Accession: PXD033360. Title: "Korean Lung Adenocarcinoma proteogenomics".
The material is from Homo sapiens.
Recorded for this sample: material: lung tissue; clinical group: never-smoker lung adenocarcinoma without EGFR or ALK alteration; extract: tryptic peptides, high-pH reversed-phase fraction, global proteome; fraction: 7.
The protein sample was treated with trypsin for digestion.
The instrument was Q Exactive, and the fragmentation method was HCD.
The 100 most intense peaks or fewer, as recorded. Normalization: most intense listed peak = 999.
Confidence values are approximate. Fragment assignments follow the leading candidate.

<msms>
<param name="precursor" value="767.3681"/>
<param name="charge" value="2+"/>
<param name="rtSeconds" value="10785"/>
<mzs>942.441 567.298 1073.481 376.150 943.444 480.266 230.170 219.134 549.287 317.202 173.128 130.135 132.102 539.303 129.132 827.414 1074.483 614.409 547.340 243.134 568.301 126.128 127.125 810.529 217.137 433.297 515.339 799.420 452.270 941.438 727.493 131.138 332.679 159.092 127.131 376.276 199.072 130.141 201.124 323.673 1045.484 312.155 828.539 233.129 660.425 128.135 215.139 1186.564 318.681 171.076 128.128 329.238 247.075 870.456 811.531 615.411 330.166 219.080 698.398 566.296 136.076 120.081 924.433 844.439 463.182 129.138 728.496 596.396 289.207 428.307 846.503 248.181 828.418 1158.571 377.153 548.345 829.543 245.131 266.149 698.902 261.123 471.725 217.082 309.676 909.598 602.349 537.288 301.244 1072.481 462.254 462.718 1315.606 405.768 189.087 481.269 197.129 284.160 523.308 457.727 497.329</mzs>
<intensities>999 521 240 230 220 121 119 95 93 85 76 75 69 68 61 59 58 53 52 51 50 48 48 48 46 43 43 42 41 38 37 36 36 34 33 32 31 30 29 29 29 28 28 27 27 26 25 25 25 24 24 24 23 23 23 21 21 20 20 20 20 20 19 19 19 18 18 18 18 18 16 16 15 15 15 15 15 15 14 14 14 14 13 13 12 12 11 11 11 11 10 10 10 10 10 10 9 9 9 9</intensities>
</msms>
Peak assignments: 126.128 reporter ion, 127.125 reporter ion, 127.131 reporter ion, 128.128 reporter ion, 128.135 reporter ion, 129.132 reporter ion, 129.138 reporter ion, 130.135 reporter ion, 130.141 reporter ion, 131.138 reporter ion, 132.102 y1, 136.076 immonium Y, 189.087 internal-ES-CO, 199.072 internal-ES-H2O, 201.124 y2-H2O, 215.139 internal-LE-CO, 217.082 internal-ES, 217.137 internal-ML-CO, 219.080 internal-DM-CO, 219.134 y2, 230.170 intact tag, 233.129 internal-PY-CO, 243.134 internal-LE, 245.131 internal-ML, 247.075 internal-DM, 261.123 internal-PY, 289.207 a1, 317.202 b1, 330.166 y3-H2O, 376.150 internal-PYD, 377.153 internal-PYD isotope, 452.270 a2, 462.254 b2-H2O, 463.182 internal-SPYD, 480.266 b2, 481.269 b2 isotope, 539.303 a3, 549.287 b3-H2O, 567.298 b3, 568.301 b3 isotope, 799.420 a5, 827.414 b5, 828.418 b5 isotope, 924.433 b6-H2O, 942.441 b6, 943.444 b6 isotope, 1045.484 a7, 1073.481 b7, 1074.483 b7 isotope, 1158.571 a8, 1186.564 b8, 1315.606 b9
Best hit: [+229.1629]-SYSPYDMLESI - near certain, 99%
Formula: C66[13C]4H105N12[15N]O23S
Theoretical neutral mass: 1532.7272 Da
Precursor error: -3.6 ppm
Explained intensity: 78%
Bond coverage: 9 of 10
Order taken from the database: P4-Y5